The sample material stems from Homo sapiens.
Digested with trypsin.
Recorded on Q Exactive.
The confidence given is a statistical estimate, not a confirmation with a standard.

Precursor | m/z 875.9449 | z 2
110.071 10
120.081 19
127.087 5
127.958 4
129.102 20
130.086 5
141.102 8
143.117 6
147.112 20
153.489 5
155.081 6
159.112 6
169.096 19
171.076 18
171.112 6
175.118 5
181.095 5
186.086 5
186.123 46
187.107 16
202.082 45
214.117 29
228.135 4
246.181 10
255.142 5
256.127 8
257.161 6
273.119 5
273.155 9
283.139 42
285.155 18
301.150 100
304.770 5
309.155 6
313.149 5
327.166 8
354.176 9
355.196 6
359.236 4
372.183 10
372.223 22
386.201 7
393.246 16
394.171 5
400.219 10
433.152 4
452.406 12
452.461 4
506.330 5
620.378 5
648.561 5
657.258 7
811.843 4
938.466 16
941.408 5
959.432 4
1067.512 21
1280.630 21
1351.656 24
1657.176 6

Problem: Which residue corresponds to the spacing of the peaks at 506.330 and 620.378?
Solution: The residue mass of asparagine (N) is 114.043, which matches the gap of 114.048.

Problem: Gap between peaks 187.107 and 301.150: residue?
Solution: The separation is 114.043, consistent with asparagine (N) at residue mass 114.043.

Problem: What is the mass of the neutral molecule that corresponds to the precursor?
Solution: Multiplying (m/z − 1.00728) by 2 gives a neutral mass of 1749.875 Da.

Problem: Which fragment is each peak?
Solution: 147.112 (y(1) +K), 246.181 (y(2) +V), 393.246 (y(3) +F), 506.330 (y(4) +L), 620.378 (y(5) +N), 938.466 (y(8) +C[Carbamidomethyl]SA), 1067.512 (y(9) +E), 1280.630 (y(12) +GGV), 1351.656 (y(13) +A), 187.107 (b(2) +VS), 301.150 (b(3) +N), 400.219 (b(4) +V), 129.102 (y(1)-H2O), 130.086 (y(1)-NH3), 169.096 (b(2)-H2O), 283.139 (b(3)-H2O), 159.112 (a(2)), 273.155 (a(3)), 372.223 (a(4)), 143.117 (internal-VA-CO), 171.112 (internal-VA), 186.086 (internal-AN), 186.123 (internal-NV-CO), 202.082 (internal-SN), 214.117 (internal-NV), 228.135 (internal-NL), 273.119 (internal-SAN), 285.155 (internal-NVA), 386.201 (internal-SANL), 120.081 (imm(F))

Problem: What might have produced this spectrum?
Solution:
#1 VSNVAGGVEC[Carbamidomethyl]SANLFVK	almost certain

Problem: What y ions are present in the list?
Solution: y1, y2, y3, y4, y5, y8, y9, y12 and y13.

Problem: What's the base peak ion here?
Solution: The signal at m/z 301.150 corresponds to b(3), namely the first 3 residues (VSN), charge 1+.

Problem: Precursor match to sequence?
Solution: The theoretical m/z is 875.9433, which gives an error of +1.9 ppm.